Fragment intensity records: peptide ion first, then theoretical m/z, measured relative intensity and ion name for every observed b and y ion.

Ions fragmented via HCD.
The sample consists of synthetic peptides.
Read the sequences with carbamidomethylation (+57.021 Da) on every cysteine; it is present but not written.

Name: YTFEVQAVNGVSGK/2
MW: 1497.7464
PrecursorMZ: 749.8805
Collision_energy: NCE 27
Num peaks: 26
147.1128 30 y1
204.1343 100 y2
265.1183 350 b2
291.1663 410 y3
390.2347 40 y4
412.1867 70 b3
430.2352 20 y9^2+
447.2562 190 y5
479.7694 90 y10^2+
541.2293 410 b4
561.2991 460 y6
617.8250 160 y12^2+
640.2977 150 b5
660.3675 400 y7
668.3488 30 y13^2+
731.4046 729 y8
768.3563 60 b6
839.3934 70 b7
859.4632 999 y9
938.4618 30 b8
958.5316 719 y10
1087.5742 390 y11
1109.5262 20 b10
1208.5946 10 b11
1234.6426 380 y12
1335.6903 50 y13

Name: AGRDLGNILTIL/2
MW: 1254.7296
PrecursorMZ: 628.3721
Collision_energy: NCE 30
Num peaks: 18
132.1019 50 y1
245.1860 612 y2
285.1670 25 b3
342.6748 125 b7^2+
346.2336 100 y3
399.2169 612 b8^2+
400.1939 37 b4
455.7589 212 b9^2+
459.3177 25 y4
506.2827 662 b10^2+
513.2780 62 b5
562.8248 25 b11^2+
570.2994 50 b6
684.3423 637 b7
797.4265 999 b8
910.5105 724 b9
1011.5582 861 b10
1124.6422 75 b11

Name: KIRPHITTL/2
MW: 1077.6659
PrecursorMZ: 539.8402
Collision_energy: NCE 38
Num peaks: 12
132.1019 180 y1
233.1496 320 y2
316.7032 519 b5^2+
373.2452 270 b6^2+
398.2874 320 b3
423.7690 130 b7^2+
474.2929 100 b8^2+
632.3991 999 b5
745.4832 240 b6
837.4941 130 y7
846.5308 80 b7
950.5782 80 y8

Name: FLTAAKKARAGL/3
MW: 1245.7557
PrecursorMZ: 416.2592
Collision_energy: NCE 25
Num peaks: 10
261.1598 70 b2
372.2480 10 y7^2+
407.7665 40 y8^2+
416.2616 220 y4
443.2851 60 y9^2+
487.2987 30 y5
493.8089 999 y10^2+
494.3085 440 b9^2+
550.3510 330 y11^2+
615.3937 40 y6

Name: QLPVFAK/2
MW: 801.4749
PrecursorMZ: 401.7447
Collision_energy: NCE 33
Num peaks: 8
147.1128 373 y1
218.1499 358 y2
242.1499 75 b2
281.1734 581 y5^2+
365.2183 850 y3
464.2867 283 y4
561.3395 999 y5
674.4236 30 y6

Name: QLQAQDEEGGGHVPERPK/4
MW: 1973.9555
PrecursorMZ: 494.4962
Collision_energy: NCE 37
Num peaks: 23
147.1128 60 y1
242.1499 80 b2
244.1656 50 y2
313.6847 30 y5^2+
370.2085 120 b3
400.2667 40 y3
431.7483 20 y7^2+
441.2456 80 b4
460.2591 20 y8^2+
488.7698 20 y9^2+
517.2805 210 y10^2+
529.3093 30 y4
569.3042 30 b5
581.8018 110 y11^2+
626.3621 999 y5
646.3231 20 y12^2+
684.3311 30 b6
703.8366 60 y13^2+
725.4304 170 y6
803.3844 10 y15^2+
813.3737 10 b7
862.4894 20 y7
1033.5537 20 y10

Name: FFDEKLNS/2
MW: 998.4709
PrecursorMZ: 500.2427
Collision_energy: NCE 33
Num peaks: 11
106.0499 110 y1
220.0928 100 y2
295.1441 200 b2
410.1711 120 b3
426.7085 50 y7^2+
461.2718 400 y4
539.2136 60 b4
590.3144 310 y5
705.3414 999 y6
780.3926 80 b6
852.4098 370 y7

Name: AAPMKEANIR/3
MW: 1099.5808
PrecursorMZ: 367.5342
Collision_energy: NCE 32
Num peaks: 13
143.0815 330 b2
175.1190 300 y1
240.1343 60 b3
288.2030 250 y2
365.7140 240 y6^2+
371.1747 10 b4
402.2459 170 y3
431.2342 190 y7^2+
473.2831 500 y4
479.7606 90 y8^2+
602.3256 999 y5
730.4206 859 y6
861.4611 460 y7

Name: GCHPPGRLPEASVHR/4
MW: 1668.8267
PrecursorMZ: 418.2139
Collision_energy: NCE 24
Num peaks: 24
156.5926 68 y2^2+
175.1190 85 y1
206.1268 51 y3^2+
218.0594 68 b2
249.6428 85 y4^2+
285.1613 85 y5^2+
312.1779 288 y2
355.1183 203 b3
367.8468 51 b10^3+
398.2090 17 y7^2+
406.8949 102 y11^3+
411.2463 152 y3
438.2189 68 b8^2+
439.2458 999 y12^3+
484.9321 322 y13^3+
498.2783 169 y4
538.2757 17 y14^3+
551.2665 254 b10^2+
561.3123 34 y10^2+
569.3154 68 y5
586.7851 186 b11^2+
609.8387 406 y11^2+
630.3011 186 b12^2+
658.3651 186 y12^2+

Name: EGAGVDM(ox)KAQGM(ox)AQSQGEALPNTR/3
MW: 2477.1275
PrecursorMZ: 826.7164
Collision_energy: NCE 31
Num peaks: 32
175.1190 50 y1
187.0713 90 b2
244.1348 20 y4^2+
258.1085 60 b3
276.1666 30 y2
315.1299 90 b4
390.2096 40 y3
414.1983 40 b5
487.2623 999 y4
502.2293 10 b10^2+
529.2253 20 b6
600.3464 220 y5
604.2578 10 b12^2+
639.7763 10 b13^2+
671.3835 390 y6
676.2607 20 b7
800.4261 130 y7
802.3783 10 y15^2+
804.3557 20 b8
857.4476 749 y8
875.3928 50 b9
975.4620 20 y18^2+
985.5061 240 y9
1003.4513 50 b10
1032.9755 30 y19^2+
1060.4728 10 b11
1072.5382 529 y10
1200.5967 70 y11
1207.5082 10 b12
1271.6339 70 y12
1278.5453 20 b13
1475.6907 20 y14

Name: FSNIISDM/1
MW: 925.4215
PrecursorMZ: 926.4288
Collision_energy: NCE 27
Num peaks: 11
150.0583 10 y1
235.1077 40 b2
265.0853 60 y2
349.1506 769 b3
352.1173 50 y3
462.2347 999 b4
465.2014 70 y4
575.3188 260 b5
578.2854 30 y5
662.3508 60 b6
777.3777 40 b7

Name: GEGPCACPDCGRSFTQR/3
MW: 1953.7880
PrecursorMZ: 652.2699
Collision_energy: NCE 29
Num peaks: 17
175.1190 70 y1
187.0713 140 b2
244.0928 50 b3
341.1456 20 b4
426.2278 10 y7^2+
506.2431 400 y8^2+
563.7565 40 y9^2+
572.2133 20 b6
612.2830 809 y10^2+
638.3256 20 y5
692.2983 879 y11^2+
727.8168 999 y12^2+
732.2440 20 b7
807.8322 669 y13^2+
856.3585 330 y14^2+
884.8693 410 y15^2+
1011.4789 20 y8